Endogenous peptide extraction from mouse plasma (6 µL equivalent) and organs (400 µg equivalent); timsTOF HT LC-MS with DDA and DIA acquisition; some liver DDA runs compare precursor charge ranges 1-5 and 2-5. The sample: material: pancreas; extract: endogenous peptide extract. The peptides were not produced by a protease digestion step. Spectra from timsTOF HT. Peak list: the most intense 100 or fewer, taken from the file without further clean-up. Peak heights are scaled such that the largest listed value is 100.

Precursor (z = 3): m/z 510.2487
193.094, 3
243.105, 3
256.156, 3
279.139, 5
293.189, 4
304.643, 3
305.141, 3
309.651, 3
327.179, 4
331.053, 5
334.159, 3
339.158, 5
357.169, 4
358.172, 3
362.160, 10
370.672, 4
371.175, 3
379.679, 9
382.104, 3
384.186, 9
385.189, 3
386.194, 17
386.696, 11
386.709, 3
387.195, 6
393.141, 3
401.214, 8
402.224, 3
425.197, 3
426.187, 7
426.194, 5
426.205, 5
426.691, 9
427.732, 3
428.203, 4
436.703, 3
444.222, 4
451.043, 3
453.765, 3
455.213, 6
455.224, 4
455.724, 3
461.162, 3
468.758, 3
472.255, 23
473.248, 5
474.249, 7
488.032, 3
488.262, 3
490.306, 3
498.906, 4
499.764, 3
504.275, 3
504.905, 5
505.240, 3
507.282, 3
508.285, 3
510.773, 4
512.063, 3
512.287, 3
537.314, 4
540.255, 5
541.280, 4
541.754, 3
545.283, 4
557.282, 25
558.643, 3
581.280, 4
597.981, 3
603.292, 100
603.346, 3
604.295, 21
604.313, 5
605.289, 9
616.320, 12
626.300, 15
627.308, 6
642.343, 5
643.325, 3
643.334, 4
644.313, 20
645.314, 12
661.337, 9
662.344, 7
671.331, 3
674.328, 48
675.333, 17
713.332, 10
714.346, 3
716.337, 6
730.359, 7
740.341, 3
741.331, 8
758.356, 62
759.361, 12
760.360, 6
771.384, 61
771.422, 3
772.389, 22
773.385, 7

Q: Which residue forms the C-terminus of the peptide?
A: It is glutamate (E).

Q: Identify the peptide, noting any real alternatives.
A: QRSANSNPAMAPRE (secure)

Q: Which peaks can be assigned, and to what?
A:
| m/z | ion |
|---|---|
| 401.214 | y3 |
| 472.255 | y4 |
| 603.292 | y5 |
| 674.328 | y6 |
| 771.384 | y7 |
| 386.194 | y7++ |
| 557.282 | b5 |
| 279.139 | b5++ |
| 644.313 | b6 |
| 758.356 | b7 |
| 379.679 | b7++ |
| 428.203 | b8++ |
| 384.186 | y3-NH3 |
| 455.224 | y4-NH3 |
| 426.205 | b4-NH3 |
| 540.255 | b5-NH3 |
| 626.300 | b6-H2O |
| 740.341 | b7-H2O |
| 741.331 | b7-NH3 |
| 370.672 | b7-H2O++ |
| 455.213 | b9-NH3++ |
| 616.320 | a6 |
| 730.359 | a7 |
| 371.175 | int. PAMA |
| 385.189 | y3-NH3 isotope |
| 386.696 | y7++ isotope |
| 387.195 | y7++ 2nd isotope |
| 604.295 | y5 isotope |
| 627.308 | b6-H2O isotope |
| 645.314 | b6 isotope |
| 675.333 | y6 isotope |
| 759.361 | b7 isotope |
| 760.360 | b7 2nd isotope |
| 772.389 | y7 isotope |